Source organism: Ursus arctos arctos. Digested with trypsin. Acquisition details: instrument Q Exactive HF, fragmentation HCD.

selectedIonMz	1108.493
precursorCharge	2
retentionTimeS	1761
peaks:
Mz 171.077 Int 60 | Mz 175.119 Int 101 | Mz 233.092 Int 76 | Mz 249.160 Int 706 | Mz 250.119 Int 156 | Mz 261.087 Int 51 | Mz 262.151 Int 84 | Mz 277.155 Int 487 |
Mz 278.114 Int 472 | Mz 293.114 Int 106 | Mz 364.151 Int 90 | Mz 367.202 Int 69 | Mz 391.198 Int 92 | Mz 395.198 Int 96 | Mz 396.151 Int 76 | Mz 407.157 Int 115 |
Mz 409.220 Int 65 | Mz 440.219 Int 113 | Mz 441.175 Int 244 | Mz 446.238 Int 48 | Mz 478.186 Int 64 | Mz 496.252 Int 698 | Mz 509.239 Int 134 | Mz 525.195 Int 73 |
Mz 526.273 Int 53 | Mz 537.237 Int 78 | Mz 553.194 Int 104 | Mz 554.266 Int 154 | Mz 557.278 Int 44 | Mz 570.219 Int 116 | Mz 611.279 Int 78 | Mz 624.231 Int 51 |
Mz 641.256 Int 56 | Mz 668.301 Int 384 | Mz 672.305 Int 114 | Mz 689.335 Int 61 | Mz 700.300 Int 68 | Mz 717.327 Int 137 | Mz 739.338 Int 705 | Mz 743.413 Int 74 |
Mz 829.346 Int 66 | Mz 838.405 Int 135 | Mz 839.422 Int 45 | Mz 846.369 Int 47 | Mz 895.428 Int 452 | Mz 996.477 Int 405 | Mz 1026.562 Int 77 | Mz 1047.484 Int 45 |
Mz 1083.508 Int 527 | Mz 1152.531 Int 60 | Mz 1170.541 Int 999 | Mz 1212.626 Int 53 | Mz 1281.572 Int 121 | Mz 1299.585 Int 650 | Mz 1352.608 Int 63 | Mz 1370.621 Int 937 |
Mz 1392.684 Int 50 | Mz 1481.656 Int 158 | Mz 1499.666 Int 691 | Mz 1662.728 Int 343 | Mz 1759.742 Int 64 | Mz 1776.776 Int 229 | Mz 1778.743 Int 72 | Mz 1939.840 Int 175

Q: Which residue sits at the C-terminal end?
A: Arginine, written R.

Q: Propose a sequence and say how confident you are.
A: YIYNYEAESSTGVAGDSFSR
Match confidence: 99%
Next best: none

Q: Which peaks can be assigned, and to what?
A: 175.119 (y1), 249.160 (a2), 250.119 (internal YN-CO), 262.151 (y2), 277.155 (b2), 278.114 (internal YN), 293.114 (internal YE), 364.151 (internal YEA), 391.198 (internal IYN), 407.157 (internal NYE), 409.220 (y3), 440.219 (b3), 441.175 (internal YNY), 496.252 (y4), 537.237 (b4-NH3), 554.266 (b4), 570.219 (internal YNYE), 611.279 (y5), 668.301 (y6), 689.335 (a5), 700.300 (b5-NH3), 717.327 (b5), 739.338 (y7), 829.346 (b6-NH3), 838.405 (y8), 846.369 (b6), 895.428 (y9), 996.477 (y10), 1083.508 (y11), 1152.531 (y12-H2O), 1170.541 (y12), 1281.572 (y13-H2O), 1299.585 (y13), 1352.608 (y14-H2O), 1370.621 (y14), 1481.656 (y15-H2O), 1499.666 (y15), 1662.728 (y16), 1759.742 (y17-NH3), 1776.776 (y17), 1939.840 (y18)

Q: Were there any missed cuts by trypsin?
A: No site was missed.